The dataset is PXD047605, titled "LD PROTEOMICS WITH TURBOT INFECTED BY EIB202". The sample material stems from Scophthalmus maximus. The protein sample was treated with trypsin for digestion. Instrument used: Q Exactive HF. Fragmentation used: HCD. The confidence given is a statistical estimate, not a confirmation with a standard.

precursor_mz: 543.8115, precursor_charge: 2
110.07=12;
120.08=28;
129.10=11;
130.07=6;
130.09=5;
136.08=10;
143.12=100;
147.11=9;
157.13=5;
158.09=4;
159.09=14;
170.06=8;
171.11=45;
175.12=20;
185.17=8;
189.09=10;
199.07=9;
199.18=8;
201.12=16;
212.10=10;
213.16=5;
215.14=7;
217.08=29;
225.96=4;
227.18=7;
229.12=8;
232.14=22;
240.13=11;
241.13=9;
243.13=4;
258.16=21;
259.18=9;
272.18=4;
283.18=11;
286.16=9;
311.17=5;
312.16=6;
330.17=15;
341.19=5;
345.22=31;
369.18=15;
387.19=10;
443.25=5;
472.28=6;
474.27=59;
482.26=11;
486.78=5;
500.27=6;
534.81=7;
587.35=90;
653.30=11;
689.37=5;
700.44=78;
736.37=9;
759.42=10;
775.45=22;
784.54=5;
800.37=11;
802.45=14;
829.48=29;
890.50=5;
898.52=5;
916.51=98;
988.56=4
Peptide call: GLSELLEIGR (99%)
Mods: none; Elemental formula: C47H83N13O16; Precursor mass error: +0.3 ppm; Intensity explained: 70%; Cleavages seen: 8 of 9; Residues the ladder does not order: G1-L2
Peak labels:
y1	175.12
y2	232.14
y3	345.22
y4	474.27
y5	587.35
y6	700.44
y7	829.48
y8	916.51
b2	171.11
b4	387.19
b5	500.27
y1-17	158.09
b3-18	240.13
b4-18	369.18
b5-18	482.26
a2	143.12
a5	472.28
prec-18^2	534.81
SE-28 internal	189.09
SE-18 internal	199.07
LL-28 internal	199.18
LS internal	201.12
EL-28 internal	215.14
SE internal	217.08
LL internal	227.18
EL internal	243.13
LSE-18 internal	312.16
LSE internal	330.17
LSEL internal	443.25